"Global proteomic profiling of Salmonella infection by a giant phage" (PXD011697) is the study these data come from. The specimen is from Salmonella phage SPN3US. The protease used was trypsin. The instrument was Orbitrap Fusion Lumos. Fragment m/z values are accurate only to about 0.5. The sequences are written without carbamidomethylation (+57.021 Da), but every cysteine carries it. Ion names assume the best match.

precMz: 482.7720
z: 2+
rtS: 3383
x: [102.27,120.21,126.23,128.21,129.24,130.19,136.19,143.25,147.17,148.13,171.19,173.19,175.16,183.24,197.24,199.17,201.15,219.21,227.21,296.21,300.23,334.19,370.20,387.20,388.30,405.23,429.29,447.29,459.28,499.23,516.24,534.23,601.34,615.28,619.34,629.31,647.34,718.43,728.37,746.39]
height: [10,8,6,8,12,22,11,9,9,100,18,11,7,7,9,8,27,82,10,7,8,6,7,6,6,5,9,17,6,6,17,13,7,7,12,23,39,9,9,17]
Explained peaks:
136.19  Imm-Y
143.25  a1
148.13  y1
171.19  b1
201.15  y2-H2O
219.21  y2
300.23  y3-H2O
334.19  b2
429.29  b3-H2O
447.29  b3
516.24  b4-H2O
534.23  b4
629.31  b5-H2O
647.34  b5
718.43  a6
728.37  b6-H2O
746.39  b6
Likeliest peptide: (+42.01)-KYISIVAE
Reliability: 85%
Could also be: n/a
Error: +1.8 ppm | Explained intensity: 68%